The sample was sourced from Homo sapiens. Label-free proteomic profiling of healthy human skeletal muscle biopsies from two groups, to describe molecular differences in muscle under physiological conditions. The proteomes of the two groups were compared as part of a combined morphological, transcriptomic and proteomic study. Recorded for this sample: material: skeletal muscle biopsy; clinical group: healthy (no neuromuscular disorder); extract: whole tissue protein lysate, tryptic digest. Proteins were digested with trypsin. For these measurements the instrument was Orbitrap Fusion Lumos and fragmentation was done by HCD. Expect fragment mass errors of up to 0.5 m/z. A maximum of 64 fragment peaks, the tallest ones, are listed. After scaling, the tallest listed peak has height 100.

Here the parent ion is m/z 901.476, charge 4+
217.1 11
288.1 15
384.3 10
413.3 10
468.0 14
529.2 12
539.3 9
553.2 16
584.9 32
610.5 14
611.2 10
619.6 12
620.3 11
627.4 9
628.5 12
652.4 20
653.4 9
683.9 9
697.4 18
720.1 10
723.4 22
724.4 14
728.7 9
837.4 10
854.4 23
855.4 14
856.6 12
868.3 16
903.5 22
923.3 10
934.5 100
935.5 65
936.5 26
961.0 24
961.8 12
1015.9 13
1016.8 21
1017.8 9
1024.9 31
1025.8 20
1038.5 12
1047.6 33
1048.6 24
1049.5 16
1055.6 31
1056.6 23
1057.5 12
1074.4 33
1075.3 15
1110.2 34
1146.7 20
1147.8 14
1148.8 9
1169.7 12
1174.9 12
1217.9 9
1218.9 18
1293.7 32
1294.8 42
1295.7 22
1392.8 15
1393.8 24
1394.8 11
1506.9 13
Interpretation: LPENVVAMSNLSEAVQDADLLVFVIPHQ[Deamidated]FIHR
Posterior probability: 60%
Neutral mass: 3601.875 Da
Interpreted peaks: b5+ at 553.2, b11++ at 584.9, b12++ at 628.5, b6+ at 652.4, b6+ 13C at 653.4, y11++ at 697.4, b7+ at 723.4, b8-NH3+ at 837.4, b8+ at 854.4, b8+ 13C at 855.4, y14++ at 868.3, y15++ at 903.5, y16++ or y25+++ at 961.0, y17++ at 1024.9, b10-NH3+ at 1038.5, y8+ at 1048.6, y8+ 13C at 1049.5, b10+ at 1055.6, b10+ 13C at 1056.6, y18++ at 1074.4, y19++ at 1110.2, y20++ at 1174.9, y10+ at 1294.8, y10+ 13C at 1295.7, y11+ at 1393.8, y11+ 13C at 1394.8, y12+ at 1506.9